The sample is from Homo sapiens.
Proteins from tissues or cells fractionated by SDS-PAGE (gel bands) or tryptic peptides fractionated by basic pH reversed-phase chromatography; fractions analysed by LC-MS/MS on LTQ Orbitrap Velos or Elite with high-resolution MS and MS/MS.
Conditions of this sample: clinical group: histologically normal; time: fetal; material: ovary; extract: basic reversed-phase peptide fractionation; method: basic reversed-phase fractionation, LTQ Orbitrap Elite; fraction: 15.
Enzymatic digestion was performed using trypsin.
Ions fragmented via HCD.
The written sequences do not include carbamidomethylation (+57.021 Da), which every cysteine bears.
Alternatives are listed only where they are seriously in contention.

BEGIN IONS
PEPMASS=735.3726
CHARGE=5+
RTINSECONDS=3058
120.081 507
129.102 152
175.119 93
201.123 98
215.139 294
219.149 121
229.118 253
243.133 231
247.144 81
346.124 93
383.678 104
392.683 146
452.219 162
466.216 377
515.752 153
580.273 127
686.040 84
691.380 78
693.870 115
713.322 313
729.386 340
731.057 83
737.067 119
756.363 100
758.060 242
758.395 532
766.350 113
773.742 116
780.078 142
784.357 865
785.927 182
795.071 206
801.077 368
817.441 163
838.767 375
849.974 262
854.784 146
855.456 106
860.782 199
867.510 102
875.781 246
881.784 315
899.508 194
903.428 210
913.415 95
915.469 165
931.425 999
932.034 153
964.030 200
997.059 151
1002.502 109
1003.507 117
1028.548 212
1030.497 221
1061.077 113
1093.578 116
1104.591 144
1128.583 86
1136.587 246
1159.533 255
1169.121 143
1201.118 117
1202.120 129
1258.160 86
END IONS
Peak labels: y1 at 175.12, y11 2+ at 693.87, y12 2+ at 729.39, y13 2+ at 785.93, y14 2+ at 849.97, y15 2+ at 899.51, y16 2+ at 964.03, y17 2+ at 1028.55, y17 3+ at 686.04, y19 2+ at 1136.59, y19 3+ at 758.06, y20 2+ at 1201.12, y20 3+ at 801.08, y21 3+ at 838.77, y22 3+ at 881.78, b7 at 713.32, b8 at 784.36, b8 2+ at 392.68, b9 at 931.43, b9 2+ at 466.22, b10 at 1030.50, b10 2+ at 515.75, b11 at 1159.53, b11 2+ at 580.27, y15-CH4SO 2+ at 867.51, y16-CH4SO 2+ at 932.03, y19-CH4SO 2+ at 1104.59, b8-H2O at 766.35, b8-H2O 2+ at 383.68, b9-H2O at 913.42, a8 at 756.36, a9 at 903.43, a10 at 1002.50, internal-VE-CO at 201.12, internal-EL-CO at 215.14, internal-FV-CO at 219.15, internal-VE at 229.12, internal-EL at 243.13, internal-FV at 247.14, internal-ESE at 346.12, F immonium at 120.08, y19 3+ isotope at 758.40, a10 isotope at 1003.51
Candidate sequences:
1) EGRPSGEAFVELESEEEVKLALKKDRETM[+15.9949]GHR | 90%
Precursor error: +1.4 ppm; Cleavages seen: 15 of 31; Organism: Homo sapiens; Measured neutral mass: 3671.827 Da; Order taken from the database: E1-E7, S14-E15, L22-H31